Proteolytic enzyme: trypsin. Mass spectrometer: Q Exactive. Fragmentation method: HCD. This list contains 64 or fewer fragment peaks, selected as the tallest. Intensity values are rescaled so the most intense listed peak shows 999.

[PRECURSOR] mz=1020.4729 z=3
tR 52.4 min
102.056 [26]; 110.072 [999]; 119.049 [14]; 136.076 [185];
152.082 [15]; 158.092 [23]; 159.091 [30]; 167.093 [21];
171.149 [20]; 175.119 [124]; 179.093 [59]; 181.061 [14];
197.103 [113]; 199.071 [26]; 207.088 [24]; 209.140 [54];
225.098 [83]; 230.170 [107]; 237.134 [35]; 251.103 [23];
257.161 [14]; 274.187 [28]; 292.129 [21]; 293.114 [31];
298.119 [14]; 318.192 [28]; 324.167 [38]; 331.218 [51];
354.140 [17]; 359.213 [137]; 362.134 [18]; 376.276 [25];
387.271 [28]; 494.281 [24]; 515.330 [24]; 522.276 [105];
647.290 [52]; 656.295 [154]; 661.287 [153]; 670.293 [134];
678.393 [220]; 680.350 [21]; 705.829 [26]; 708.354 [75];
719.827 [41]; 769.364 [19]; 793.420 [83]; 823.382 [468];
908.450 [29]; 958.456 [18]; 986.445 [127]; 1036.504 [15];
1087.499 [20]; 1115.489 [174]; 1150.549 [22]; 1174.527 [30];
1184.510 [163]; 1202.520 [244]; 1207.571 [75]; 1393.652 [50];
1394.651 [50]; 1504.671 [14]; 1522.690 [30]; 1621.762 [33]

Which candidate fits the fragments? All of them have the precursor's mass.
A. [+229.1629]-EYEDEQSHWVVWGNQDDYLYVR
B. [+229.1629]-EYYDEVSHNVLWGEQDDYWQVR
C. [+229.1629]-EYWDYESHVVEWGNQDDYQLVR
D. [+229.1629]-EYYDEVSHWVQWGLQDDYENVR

Answer: C

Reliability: 99%
Peak assignments:
ion	m/z
immonium H	110.072
b4	823.382
b7	1202.520
y5	678.393
immonium Y	136.076
b6	1115.489
b7-H2O	1184.510
b8-H2O++	661.287
b1	359.213
b8++	670.293
b5	986.445
y1	175.119
SH-CO internal	197.103
cleaved tag	230.170
b2	522.276
y6	793.420
SH internal	225.098
b3	708.354
y10	1207.571
HV-CO internal	209.140
a1	331.218
y11 isotope	1394.651
y11	1393.652
b9++	719.827
SHV internal	324.167
HV internal	237.134
y13	1621.762
YE internal	293.114
a7	1174.527
immonium W	159.091
y12	1522.690
y7	908.450
y2	274.187
y3	387.271
immonium E	102.056
a2	494.281
SH-H2O internal	207.088
y4	515.330
y1-NH3	158.092
y9	1150.549
YQ internal	292.129
a6	1087.499
b10++	769.364
a5	958.456
ESH internal	354.140
y8	1036.504
y12-H2O	1504.671
y2-NH3	257.161